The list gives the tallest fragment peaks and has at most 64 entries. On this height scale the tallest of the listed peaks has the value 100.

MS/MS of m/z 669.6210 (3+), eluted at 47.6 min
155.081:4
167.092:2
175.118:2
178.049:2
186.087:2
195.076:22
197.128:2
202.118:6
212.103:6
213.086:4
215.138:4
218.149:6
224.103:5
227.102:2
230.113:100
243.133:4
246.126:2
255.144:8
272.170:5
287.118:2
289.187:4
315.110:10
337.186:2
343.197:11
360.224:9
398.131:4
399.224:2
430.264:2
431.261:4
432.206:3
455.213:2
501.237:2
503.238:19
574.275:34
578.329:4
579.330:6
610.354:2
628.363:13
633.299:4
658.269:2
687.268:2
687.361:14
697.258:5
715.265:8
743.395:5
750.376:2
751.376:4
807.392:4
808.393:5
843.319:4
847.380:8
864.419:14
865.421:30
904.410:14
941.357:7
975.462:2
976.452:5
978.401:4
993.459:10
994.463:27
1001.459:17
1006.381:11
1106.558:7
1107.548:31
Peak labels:
y1: 175.12
y2: 272.17
y3: 432.21
y4: 503.24
y5: 574.28
y6: 687.36
y7: 847.38
y8: 904.41
y9: 1001.46
y9^2+: 501.24
y11^2+: 633.30
b6: 843.32
b7: 1006.38
y2-NH3: 255.14
a2: 246.13
internal-PGC[Carbamidomethyl]: 315.11
Sequence: IC[Carbamidomethyl]NH[Carbamidomethyl]C[Carbamidomethyl]TYPGC[Carbamidomethyl]LAAC[Carbamidomethyl]PR
Estimated probability: 70%
Measured neutral mass: 2005.841 Da

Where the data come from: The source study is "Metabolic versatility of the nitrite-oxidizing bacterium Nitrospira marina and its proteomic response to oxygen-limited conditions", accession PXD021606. Sample organism: Nitrospira marina Nb-295. Sample details: strain: Nb-295; material: cells. Digestion enzyme: trypsin. Instrument = Q Exactive.